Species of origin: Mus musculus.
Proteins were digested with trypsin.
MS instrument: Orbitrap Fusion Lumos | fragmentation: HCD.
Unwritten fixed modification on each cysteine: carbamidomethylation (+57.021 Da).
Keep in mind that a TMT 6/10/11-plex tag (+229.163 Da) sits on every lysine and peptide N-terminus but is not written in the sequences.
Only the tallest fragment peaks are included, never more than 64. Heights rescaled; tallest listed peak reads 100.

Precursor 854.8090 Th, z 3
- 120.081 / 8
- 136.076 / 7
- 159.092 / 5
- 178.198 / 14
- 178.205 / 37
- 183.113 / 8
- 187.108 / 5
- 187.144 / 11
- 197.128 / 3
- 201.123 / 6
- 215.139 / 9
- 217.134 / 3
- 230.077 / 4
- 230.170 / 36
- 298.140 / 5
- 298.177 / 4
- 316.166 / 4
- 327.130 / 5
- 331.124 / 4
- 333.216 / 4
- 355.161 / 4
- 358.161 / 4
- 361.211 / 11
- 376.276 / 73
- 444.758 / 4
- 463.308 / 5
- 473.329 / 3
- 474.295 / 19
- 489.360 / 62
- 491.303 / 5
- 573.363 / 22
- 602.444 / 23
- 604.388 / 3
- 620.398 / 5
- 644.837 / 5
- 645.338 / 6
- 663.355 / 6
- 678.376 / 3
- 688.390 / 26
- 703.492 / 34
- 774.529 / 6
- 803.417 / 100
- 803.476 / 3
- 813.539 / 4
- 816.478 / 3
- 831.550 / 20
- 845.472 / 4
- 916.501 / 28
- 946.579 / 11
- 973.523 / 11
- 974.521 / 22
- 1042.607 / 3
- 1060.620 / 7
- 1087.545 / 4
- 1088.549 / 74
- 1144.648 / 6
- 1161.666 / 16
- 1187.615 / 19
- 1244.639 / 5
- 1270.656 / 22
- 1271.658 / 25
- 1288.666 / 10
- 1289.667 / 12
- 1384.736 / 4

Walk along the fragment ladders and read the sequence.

The precursor sits at m/z 854.8090 with charge 3+, so the neutral mass is 2561.405 Da.

y series, C-terminal residue first, counted from water plus a proton (19.018):
y1 376.276: +357.258 = K(+229.16)
y2 489.360: +113.084 = L/I
y3 602.444: +113.084 = L/I
y4 703.492: +101.048 = T
y5 774.529: +71.037 = A
y6 831.550: +57.021 = G
y7 946.579: +115.029 = D
y8 1060.620: +114.041 = N
y9 1161.666: +101.046 = T
The whole peptide (MH+) lies 1400.75 above the last y ion, matching a stretch of undetermined residues

From a start of one proton (1.007), the b ions read from the N-terminal end:
b1 361.211: +360.204 = M with the terminal +229.16
b2 474.295: +113.084 = L/I
b3 573.363: +99.068 = V
b4 688.390: +115.027 = D
b5 803.417: +115.027 = D
b6 916.501: +113.084 = L/I
b7 973.523: +57.022 = G
b8 1088.549: +115.026 = D
b9 1187.615: +99.066 = V
b10 1288.666: +101.051 = T

The complement of y 1161.666 lies 113.09 from b 1288.666: L/I

Match = MLVDDIGDVTITNDGATILK, mass (calc.) = 2561.403 Da. These steps cannot tell L from I.

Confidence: 99%
Explained peaks: b5 803.42, b8 1088.55, y1 376.28, y2 489.36, cleaved tag 230.17, y4 703.49, b6 916.50, b4 688.39, b10-H2O M+1 1271.66, y3 602.44, b10-H2O 1270.66, b3 573.36, y6 831.55, b9 1187.62, b2 474.30, y9 1161.67, b10 M+1 1289.67, int TI-CO 187.14, b1 361.21, b7 973.52, y7 946.58, b10 1288.67, int TI 215.14, int VT-H2O 183.11, y8 1060.62, y9-NH3 1144.65, y5 774.53, int VT 201.12, y6-H2O 813.54, int TND 331.12, int ND 230.08, a1 333.22, y8-H2O 1042.61, int TI-H2O 197.13